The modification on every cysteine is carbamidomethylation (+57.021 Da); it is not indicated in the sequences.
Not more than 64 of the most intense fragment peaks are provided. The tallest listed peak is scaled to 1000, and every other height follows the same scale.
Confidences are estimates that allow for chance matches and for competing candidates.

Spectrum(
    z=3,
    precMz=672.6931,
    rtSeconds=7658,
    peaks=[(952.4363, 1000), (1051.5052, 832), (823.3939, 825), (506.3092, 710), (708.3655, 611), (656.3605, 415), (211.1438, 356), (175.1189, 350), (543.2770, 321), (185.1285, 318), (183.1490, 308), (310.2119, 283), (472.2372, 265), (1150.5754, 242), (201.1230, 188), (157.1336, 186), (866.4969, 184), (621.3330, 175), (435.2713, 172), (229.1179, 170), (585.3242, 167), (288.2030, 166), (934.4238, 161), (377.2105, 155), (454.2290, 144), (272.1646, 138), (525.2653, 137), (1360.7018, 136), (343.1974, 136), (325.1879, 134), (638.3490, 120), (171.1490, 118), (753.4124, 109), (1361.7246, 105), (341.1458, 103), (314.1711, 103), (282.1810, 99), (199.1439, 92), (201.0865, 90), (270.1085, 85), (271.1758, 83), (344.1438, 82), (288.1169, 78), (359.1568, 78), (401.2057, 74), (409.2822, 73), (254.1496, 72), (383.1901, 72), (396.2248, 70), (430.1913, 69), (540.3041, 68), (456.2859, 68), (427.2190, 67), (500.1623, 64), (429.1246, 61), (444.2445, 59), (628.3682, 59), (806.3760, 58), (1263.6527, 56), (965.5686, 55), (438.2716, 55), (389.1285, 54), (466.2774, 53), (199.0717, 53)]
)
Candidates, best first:
1) IAESALAPLVVEDSDAFLR 99%
Explained intensity: 85%; Order not fixed by the main ion series: I1-A2
Explained peaks: 175.1189 y1+, 288.2030 y2+, 435.2713 y3+, 506.3092 y4+, 621.3330 y5+, 708.3655 y6+, 823.3939 y7+, 952.4363 y8+, 1051.5052 y9+, 1150.5754 y10+, 1263.6527 y11+, 1360.7018 y12+, 185.1285 b2+, 314.1711 b3+, 401.2057 b4+, 472.2372 b5+, 585.3242 b6+, 656.3605 b7+, 753.4124 b8+, 866.4969 b9+, 965.5686 b10+, 271.1758 y2-NH3+, 934.4238 y8-H2O+, 383.1901 b4-H2O+, 454.2290 b5-H2O+, 638.3490 b7-H2O+, 157.1336 a2+, 444.2445 a5+, 628.3682 a7+, 171.1490 internal VV-CO, 183.1490 internal PL-CO, 199.1439 internal VV, 201.0865 internal AE, 201.1230 internal VE-CO, 211.1438 internal PL, 229.1179 internal VE, 270.1085 internal AES-H2O, 282.1810 internal LAP, 288.1169 internal AES, 310.2119 internal PLV, 343.1974 internal SALA, 344.1438 internal VED, 359.1568 internal AESA, 389.1285 internal DSDA, 409.2822 internal PLVV

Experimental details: Organisms in this study: Alteromonas macleodii and Ruegeria pomeroyi DSS-3. Recorded for this sample: strain: DSS-3; material: cells; medium: acetate. The digest was prepared with trypsin. Instrument of acquisition: Orbitrap Fusion.